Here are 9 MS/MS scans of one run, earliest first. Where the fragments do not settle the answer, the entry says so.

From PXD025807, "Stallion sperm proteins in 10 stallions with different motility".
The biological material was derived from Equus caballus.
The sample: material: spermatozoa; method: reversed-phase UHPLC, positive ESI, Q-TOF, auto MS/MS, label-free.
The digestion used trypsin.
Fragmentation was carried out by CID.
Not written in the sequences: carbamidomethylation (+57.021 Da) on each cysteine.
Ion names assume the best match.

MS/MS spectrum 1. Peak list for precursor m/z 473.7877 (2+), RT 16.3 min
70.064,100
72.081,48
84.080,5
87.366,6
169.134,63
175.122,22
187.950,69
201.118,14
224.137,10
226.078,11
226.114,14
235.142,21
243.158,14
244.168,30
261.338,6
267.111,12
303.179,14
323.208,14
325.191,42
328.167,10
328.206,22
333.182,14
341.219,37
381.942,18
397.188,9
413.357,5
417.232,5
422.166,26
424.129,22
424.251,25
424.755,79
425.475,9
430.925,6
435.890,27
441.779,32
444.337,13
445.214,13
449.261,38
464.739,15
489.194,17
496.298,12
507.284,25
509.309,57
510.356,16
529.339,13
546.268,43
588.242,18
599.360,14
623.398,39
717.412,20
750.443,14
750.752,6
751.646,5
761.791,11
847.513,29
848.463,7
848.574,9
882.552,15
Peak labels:
m/z 244.168: y2
m/z 341.219: y3
m/z 509.309: y5
m/z 750.443: y7
m/z 847.513: y8
m/z 424.251: y8^2
m/z 325.191: b3
m/z 323.208: y3-H2O
m/z 169.134: a2
m/z 70.064: imm P
m/z 72.081: imm V
m/z 84.080: imm K-NH3
Interpretation: VPQLPAPPK
How sure: almost certain, 99%
Elemental formula: C45H75N11O11; Theoretical neutral mass: 945.5648 Da; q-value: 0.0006; Source protein: MICOS complex subunit MIC13 (MICOS13, F6R4Q2); Order taken from the database: P5-A6, P8-K9

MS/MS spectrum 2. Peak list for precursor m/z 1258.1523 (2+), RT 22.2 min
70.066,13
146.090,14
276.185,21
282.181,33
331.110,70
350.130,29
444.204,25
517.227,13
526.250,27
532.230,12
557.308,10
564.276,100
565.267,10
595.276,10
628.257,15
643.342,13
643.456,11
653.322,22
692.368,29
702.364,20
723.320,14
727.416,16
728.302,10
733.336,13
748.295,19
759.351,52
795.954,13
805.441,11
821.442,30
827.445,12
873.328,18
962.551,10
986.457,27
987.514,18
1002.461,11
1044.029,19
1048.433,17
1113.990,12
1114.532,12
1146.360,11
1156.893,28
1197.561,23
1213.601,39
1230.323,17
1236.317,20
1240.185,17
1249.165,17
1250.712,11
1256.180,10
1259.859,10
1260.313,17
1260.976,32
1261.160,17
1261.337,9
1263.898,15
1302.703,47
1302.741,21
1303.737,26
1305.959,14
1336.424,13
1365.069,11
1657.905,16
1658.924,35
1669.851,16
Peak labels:
m/z 564.276: y4
m/z 692.368: y5
m/z 805.441: y6
m/z 1302.703: y11
m/z 1657.905: y14
m/z 1044.029: y18^2
m/z 759.351: b7
m/z 1114.532: b10
m/z 1213.601: b11
m/z 643.342: y11-NH3^2
m/z 526.250: b5-NH3
m/z 1249.165: prec-H2O^2
m/z 282.181: internal PLA
m/z 444.204: internal INSE
m/z 70.066: imm P
Interpretation: ISDINSEVQQVPLAESLKPEYR
How sure: highly likely, 90%
Elemental formula: C110H179N29O38; Theoretical neutral mass: 2514.2966 Da; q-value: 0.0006; Source protein: Sperm equatorial segment protein 1 (SPESP1, A0A9L0RL64); Order taken from the database: I1-I4, N5-E7, P12-S16, P19-R22

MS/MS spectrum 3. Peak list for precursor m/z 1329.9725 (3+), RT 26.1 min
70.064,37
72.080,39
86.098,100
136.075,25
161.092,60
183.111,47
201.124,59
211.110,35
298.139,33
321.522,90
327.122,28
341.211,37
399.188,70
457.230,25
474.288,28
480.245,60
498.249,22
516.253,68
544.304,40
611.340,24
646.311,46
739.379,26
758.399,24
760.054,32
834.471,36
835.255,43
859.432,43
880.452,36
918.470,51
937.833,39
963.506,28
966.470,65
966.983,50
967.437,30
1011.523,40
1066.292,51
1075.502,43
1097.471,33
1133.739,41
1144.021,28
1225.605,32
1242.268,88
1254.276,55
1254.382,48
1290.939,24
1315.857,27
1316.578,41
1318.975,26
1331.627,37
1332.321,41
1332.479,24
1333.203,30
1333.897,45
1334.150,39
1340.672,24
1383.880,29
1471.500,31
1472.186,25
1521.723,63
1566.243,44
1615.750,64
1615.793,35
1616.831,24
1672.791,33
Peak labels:
m/z 834.471: y7
m/z 963.506: y8
m/z 1340.672: y11
m/z 739.379: y12^2
m/z 966.470: y16^2
m/z 1521.723: y25^2
m/z 1615.750: y27^2
m/z 758.399: b7
m/z 859.432: b8
m/z 211.110: b2-H2O
m/z 298.139: b3-H2O
m/z 399.188: b4-H2O
m/z 498.249: b5-H2O
m/z 201.124: a2
m/z 70.064: imm P
m/z 72.080: imm V
m/z 86.098: imm L/I
m/z 136.075: imm Y
Interpretation: EVSTVELTSTNLEWLHGCPPPYHTFEEPTYVNLK
How sure: about even, 60%

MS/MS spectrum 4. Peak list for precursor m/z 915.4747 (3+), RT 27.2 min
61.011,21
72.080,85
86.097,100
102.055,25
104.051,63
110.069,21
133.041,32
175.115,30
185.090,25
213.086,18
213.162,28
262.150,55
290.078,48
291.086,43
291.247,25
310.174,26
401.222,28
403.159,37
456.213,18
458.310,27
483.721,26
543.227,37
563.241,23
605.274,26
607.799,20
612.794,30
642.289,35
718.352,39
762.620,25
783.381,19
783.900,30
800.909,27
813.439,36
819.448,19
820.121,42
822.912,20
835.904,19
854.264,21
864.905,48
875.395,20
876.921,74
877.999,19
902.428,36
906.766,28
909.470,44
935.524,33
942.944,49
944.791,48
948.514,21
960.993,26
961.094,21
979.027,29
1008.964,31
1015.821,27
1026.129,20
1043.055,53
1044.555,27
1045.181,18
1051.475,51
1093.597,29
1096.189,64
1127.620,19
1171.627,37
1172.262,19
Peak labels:
m/z 877.999: y15^2
m/z 935.524: y16^2
m/z 979.027: y17^2
m/z 1043.055: y18^2
m/z 1171.627: y21^2
m/z 290.078: b2
m/z 403.159: b3
m/z 875.395: b8
m/z 543.227: b5-H2O
m/z 642.289: b6-H2O
m/z 133.041: a1
m/z 909.470: prec-H2O^3
m/z 72.080: imm V
m/z 86.097: imm L/I
m/z 102.055: imm E
m/z 110.069: imm H
Interpretation: CELGTVQSDPATIIYFHVTVLPQR
How sure: highly likely, 90%
Elemental formula: C123H194N32O37S; Theoretical neutral mass: 2743.4003 Da; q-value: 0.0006; Source protein: Izumo sperm-oocyte fusion 1 (IZUMO1, A0A3Q2KUM8); Order taken from the database: C1-E2, G4-V6, P10-R24

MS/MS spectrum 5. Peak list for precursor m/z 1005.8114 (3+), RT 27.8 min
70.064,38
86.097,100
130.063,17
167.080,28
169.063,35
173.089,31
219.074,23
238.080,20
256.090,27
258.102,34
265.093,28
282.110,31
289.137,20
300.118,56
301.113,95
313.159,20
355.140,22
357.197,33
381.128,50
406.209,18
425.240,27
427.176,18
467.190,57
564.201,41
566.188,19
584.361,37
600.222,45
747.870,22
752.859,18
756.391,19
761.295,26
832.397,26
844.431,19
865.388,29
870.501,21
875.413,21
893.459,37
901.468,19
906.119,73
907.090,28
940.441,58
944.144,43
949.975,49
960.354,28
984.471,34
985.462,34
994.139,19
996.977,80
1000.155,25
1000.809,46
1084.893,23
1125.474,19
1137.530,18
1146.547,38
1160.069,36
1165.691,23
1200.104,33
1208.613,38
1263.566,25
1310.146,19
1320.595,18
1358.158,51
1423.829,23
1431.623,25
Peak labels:
m/z 756.391: y7
m/z 1146.547: y11
m/z 1160.069: y22^2
m/z 1208.613: y23^2
m/z 1358.158: y26^2
m/z 301.113: b3
m/z 600.222: b6
m/z 1137.530: b11
m/z 752.859: y15-H2O^2
m/z 1200.104: y23-NH3^2
m/z 169.063: b2-H2O
m/z 467.190: b5-H2O
m/z 300.118: internal PSD
m/z 427.176: internal DPVD
m/z 70.064: imm P
m/z 86.097: imm L/I
Interpretation: EGNPSDPVDLLWLGTSSTMATSASSHLNK
How sure: about even, 60%

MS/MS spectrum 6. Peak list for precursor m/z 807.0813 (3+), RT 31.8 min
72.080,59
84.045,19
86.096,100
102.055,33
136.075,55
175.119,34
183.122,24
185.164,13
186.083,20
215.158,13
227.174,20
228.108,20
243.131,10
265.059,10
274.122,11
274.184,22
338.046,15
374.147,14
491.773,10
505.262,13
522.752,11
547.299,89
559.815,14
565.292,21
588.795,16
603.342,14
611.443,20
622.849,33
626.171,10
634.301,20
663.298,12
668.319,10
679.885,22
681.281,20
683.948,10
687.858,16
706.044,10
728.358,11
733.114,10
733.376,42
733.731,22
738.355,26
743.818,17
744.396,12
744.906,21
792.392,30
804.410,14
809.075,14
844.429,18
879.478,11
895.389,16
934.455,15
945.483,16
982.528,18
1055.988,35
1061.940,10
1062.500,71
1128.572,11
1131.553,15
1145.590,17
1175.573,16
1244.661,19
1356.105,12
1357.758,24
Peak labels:
m/z 175.119: y1
m/z 274.184: y2
m/z 547.299: y4
m/z 733.376: y5
m/z 804.410: y6
m/z 1062.500: y8
m/z 1175.573: y9
m/z 227.174: b2
m/z 982.528: b8
m/z 491.773: b8^2
m/z 1145.590: b9
m/z 1244.661: b10
m/z 1357.758: b11
m/z 522.752: y8-H2O^2
m/z 792.392: y12-NH3^2
m/z 1128.572: b9-NH3
m/z 243.131: internal LE
m/z 274.122: internal CI
m/z 505.262: internal YVLE
m/z 72.080: imm V
m/z 84.045: imm E-H2O
m/z 86.096: imm L/I
m/z 102.055: imm E
m/z 136.075: imm Y
Interpretation: LLELHVNYYVLEEAWCIVR
How sure: almost certain, 99%
Elemental formula: C113H171N27O30S; Theoretical neutral mass: 2418.2406 Da; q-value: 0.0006; Source protein: Dpy-19 like 2 (DPY19L2, A0A3Q2GVU4); Order taken from the database: E3-Y8, C16-I17

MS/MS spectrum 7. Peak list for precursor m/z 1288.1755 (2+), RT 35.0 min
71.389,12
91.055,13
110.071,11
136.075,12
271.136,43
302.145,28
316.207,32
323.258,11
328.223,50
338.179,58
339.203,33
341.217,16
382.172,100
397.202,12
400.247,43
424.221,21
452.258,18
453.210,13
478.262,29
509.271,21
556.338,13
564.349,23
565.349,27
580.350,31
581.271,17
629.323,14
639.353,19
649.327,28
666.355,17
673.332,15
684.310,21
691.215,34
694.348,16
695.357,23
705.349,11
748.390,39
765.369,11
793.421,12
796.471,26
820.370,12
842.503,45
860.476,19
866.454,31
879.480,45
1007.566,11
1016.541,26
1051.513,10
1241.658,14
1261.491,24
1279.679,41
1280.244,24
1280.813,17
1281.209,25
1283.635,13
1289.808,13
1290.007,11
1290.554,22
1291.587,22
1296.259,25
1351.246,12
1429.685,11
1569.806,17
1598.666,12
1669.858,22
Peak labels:
m/z 338.179: y2
m/z 564.349: y4
m/z 879.480: y7
m/z 1016.541: y8
m/z 1669.858: y13
m/z 382.172: b3
m/z 453.210: b4
m/z 581.271: b5
m/z 694.348: b6
m/z 793.421: b7
m/z 1007.566: b9
m/z 1283.635: b11
m/z 1429.685: b12-NH3
m/z 666.355: a6
m/z 1279.679: prec-NH3^2
m/z 271.136: internal AAQ
m/z 341.217: internal QIV
m/z 110.071: imm H
m/z 136.075: imm Y
Interpretation: FYAAQIVLTFEYLHSLDLIYR
How sure: almost certain, 99%
Elemental formula: C125H183N27O32; Theoretical neutral mass: 2574.3522 Da; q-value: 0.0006; Order taken from the database: F1-A3, F10-E11, Y12-L13, S15-D17, Y20-R21

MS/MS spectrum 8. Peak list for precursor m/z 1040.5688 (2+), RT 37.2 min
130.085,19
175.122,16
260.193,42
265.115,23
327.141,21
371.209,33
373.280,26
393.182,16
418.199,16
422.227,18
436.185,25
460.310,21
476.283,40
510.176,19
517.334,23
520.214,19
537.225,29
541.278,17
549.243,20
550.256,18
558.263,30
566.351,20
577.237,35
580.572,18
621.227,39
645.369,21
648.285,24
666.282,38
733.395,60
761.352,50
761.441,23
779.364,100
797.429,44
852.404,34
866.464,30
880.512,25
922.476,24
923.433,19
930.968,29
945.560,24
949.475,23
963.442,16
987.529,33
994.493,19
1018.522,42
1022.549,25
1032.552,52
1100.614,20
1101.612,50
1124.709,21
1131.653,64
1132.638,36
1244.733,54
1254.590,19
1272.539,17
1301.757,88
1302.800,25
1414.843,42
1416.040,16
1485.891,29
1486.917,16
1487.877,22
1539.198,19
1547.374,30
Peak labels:
m/z 260.193: y2
m/z 373.280: y3
m/z 460.310: y4
m/z 517.334: y5
m/z 945.560: y9
m/z 1131.653: y11
m/z 1244.733: y12
m/z 1301.757: y13
m/z 1414.843: y14
m/z 1485.891: y15
m/z 666.282: b6
m/z 779.364: b7
m/z 949.475: b9
m/z 130.085: y1-NH3
m/z 577.237: b5-H2O
m/z 648.285: b6-H2O
m/z 761.352: b7-H2O
Interpretation: GYTSWAIGLSVTDLVGSILK
How sure: almost certain, 99%
Elemental formula: C96H154N22O29; Theoretical neutral mass: 2079.1252 Da; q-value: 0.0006; Source protein: L-lactate dehydrogenase (LDHC, A0A5F5PIH4); Order taken from the database: G1-W5, S10-V11, T12-V15, L19-K20

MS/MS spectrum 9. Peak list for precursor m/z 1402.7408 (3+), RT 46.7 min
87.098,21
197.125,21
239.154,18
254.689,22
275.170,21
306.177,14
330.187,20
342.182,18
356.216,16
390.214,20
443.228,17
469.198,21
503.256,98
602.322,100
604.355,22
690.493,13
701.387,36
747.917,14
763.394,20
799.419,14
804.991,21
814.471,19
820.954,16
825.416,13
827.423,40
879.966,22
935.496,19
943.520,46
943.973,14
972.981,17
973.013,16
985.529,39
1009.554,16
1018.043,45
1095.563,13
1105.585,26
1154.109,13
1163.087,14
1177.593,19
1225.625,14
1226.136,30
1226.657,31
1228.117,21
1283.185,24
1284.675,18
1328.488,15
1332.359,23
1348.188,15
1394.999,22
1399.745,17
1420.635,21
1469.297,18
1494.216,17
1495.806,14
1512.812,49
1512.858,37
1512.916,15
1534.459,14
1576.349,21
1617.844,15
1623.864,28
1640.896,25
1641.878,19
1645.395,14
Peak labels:
m/z 275.170: y2
m/z 503.256: y4
m/z 602.322: y5
m/z 701.387: y6
m/z 814.471: y7
m/z 943.520: y8
m/z 1399.745: y12
m/z 1512.858: y13
m/z 1640.896: y14
m/z 820.954: y14^2
m/z 1009.554: y17^2
m/z 342.182: b3
m/z 1284.675: b11
m/z 935.496: b16^2
m/z 1495.806: y13-NH3
m/z 747.917: y13-H2O^2
m/z 1623.864: y14-NH3
m/z 1225.625: y21-H2O^2
m/z 1226.136: y21-NH3^2
m/z 356.216: internal EIL
m/z 443.228: internal PPFT
Interpretation: MIPPFTSIFLHEILVMVYGYTIQLQTNLELVVNNQK
How sure: highly likely, 90%
Elemental formula: C196H309N45O53S2; Theoretical neutral mass: 4205.2309 Da; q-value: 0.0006; Source protein: Zonadhesin (ZAN, A0A9L0S0J2); Order taken from the database: M1-P3, P4-H11, E12-M16, V17-G19, Y20-I22, Q25-L28, Q35-K36